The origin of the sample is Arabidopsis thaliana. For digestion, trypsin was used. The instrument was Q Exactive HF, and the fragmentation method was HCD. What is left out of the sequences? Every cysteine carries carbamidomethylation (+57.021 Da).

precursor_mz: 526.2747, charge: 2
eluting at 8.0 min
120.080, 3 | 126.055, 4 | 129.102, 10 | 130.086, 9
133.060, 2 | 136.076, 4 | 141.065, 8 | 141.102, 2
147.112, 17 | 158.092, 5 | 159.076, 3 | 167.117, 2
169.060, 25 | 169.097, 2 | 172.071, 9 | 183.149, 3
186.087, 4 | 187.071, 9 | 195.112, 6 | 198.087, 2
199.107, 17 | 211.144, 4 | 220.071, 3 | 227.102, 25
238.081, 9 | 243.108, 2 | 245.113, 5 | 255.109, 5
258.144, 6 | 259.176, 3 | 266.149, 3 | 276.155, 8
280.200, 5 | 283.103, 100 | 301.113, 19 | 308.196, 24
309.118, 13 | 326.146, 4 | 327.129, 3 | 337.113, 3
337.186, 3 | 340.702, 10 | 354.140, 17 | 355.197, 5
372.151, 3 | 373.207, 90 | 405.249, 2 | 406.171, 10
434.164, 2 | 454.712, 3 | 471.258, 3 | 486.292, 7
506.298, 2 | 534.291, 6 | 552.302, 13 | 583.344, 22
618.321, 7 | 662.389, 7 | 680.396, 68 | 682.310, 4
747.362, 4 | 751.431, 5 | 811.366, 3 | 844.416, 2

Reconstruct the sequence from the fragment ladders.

With a charge of 2+, the precursor at m/z 526.2747 amounts to 1050.535 Da as a neutral molecule.

With water plus a proton (19.018) as the starting point, the y ladder from the C-terminus reads:
y1 147.112: +128.094 = K
y2 276.155: +129.043 = E
y3 373.207: +97.052 = P
y4 486.292: +113.085 = L/I
y5 583.344: +97.052 = P
y6 680.396: +97.052 = P
y7 751.431: +71.035 = A
How far from the last y ion to MH+? 300.11 = possibly H + Y, or N + W

b series, N-terminal residue first, counted from a proton (1.007):
b(n) 187.071: +186.064 = possibly W, or A + D, or E + G
b(n) 301.113: +114.042 = N
b(n) 372.151: +71.038 = A

So far the sequence reads [186.064 Da]NAPPLPEK, with masses in place of the unread parts. L is written for L/I.

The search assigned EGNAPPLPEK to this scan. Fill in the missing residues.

The gap of 186.064 is EG, calculated 186.064.
The peptide's calculated mass is 1050.535 Da.

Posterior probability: 0.99
Peak annotations: y1-H2O at 129.10, y1-NH3 at 130.09, AP-CO internal at 141.10, y1 at 147.11, NA-CO internal at 158.09, a2 at 159.08, PP-CO internal at 167.12, b2-H2O at 169.06, AP internal at 169.10, GN internal at 172.07, PL-CO internal at 183.15, NA internal at 186.09, b2 at 187.07, PP internal at 195.11, PE-CO internal at 199.11, PL internal at 211.14, PE internal at 227.10, GNA internal at 243.11, y2-H2O at 258.14, APP internal at 266.15, y2 at 276.16, b3-H2O at 283.10, b3 at 301.11, PPL internal at 308.20, y6 2+ at 340.70, b4-H2O at 354.14, y3-H2O at 355.20, b4 at 372.15, y3 at 373.21, PPLP internal at 405.25, y4 at 486.29, PPLPE internal at 534.29, y5 at 583.34, y6-H2O at 662.39, y6 at 680.40, y7 at 751.43